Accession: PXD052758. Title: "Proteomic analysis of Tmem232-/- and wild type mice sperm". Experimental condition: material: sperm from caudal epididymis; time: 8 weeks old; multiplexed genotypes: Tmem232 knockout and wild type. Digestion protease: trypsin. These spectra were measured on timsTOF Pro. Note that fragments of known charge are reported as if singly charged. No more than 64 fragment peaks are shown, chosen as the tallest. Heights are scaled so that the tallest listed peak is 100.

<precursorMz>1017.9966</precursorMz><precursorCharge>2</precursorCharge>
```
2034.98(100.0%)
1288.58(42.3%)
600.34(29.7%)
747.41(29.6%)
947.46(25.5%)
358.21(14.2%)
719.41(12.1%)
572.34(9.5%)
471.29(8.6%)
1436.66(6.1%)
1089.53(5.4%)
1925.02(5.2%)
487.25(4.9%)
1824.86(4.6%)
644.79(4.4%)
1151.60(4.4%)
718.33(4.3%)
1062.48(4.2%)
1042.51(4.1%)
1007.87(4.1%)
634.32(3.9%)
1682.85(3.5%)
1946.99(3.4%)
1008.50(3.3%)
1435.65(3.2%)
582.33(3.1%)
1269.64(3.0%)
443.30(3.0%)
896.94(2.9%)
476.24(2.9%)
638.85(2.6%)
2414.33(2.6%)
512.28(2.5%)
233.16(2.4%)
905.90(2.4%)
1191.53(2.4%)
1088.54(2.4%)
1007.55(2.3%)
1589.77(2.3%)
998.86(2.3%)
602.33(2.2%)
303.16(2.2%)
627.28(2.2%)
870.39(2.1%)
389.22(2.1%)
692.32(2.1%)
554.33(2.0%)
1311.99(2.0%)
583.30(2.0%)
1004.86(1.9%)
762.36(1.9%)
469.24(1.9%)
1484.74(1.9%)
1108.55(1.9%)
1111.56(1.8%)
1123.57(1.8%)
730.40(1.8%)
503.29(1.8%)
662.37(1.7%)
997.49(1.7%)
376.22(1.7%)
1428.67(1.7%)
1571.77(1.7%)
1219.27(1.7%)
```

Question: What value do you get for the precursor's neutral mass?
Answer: 2033.979 Da, i.e. (m/z − 1.00728) × 2.

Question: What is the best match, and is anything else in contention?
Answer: PLFLEFPEDPSTWSVDR (0.99)

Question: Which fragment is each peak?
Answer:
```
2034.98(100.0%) [parent]
1288.58(42.3%) [y11]
600.34(29.7%) [b5]
747.41(29.6%) [b6]
947.46(25.5%) [y8]
358.21(14.2%) [b3]
719.41(12.1%) [a6]
572.34(9.5%) [a5]
471.29(8.6%) [b4]
1436.66(6.1%) [?]
1089.53(5.4%) [?]
1925.02(5.2%) [?]
487.25(4.9%) [int LEFP]
1824.86(4.6%) [y15]
644.79(4.4%) [y11 2+]
1151.60(4.4%) [?]
718.33(4.3%) [y12 2+]
1062.48(4.2%) [y9]
1042.51(4.1%) [?]
1007.87(4.1%) [?]
634.32(3.9%) [?]
1682.85(3.5%) [?]
1946.99(3.4%) [?]
1008.50(3.3%) [?]
1435.65(3.2%) [y12]
582.33(3.1%) [b5-H2O]
1269.64(3.0%) [?]
443.30(3.0%) [?]
896.94(2.9%) [?]
476.24(2.9%) [y4]
638.85(2.6%) [?]
2414.33(2.6%) [?]
512.28(2.5%) [?]
233.16(2.4%) [?]
905.90(2.4%) [?]
1191.53(2.4%) [y10]
1088.54(2.4%) [b9]
1007.55(2.3%) [?]
1589.77(2.3%) [?]
998.86(2.3%) [?]
602.33(2.2%) [?]
303.16(2.2%) [?]
627.28(2.2%) [?]
870.39(2.1%) [?]
389.22(2.1%) [y3]
692.32(2.1%) [?]
554.33(2.0%) [?]
1311.99(2.0%) [?]
583.30(2.0%) [?]
1004.86(1.9%) [?]
762.36(1.9%) [?]
469.24(1.9%) [?]
1484.74(1.9%) [?]
1108.55(1.9%) [?]
1111.56(1.8%) [?]
1123.57(1.8%) [?]
730.40(1.8%) [?]
503.29(1.8%) [int LFLE]
662.37(1.7%) [?]
997.49(1.7%) [?]
376.22(1.7%) [?]
1428.67(1.7%) [?]
1571.77(1.7%) [?]
1219.27(1.7%) [?]
```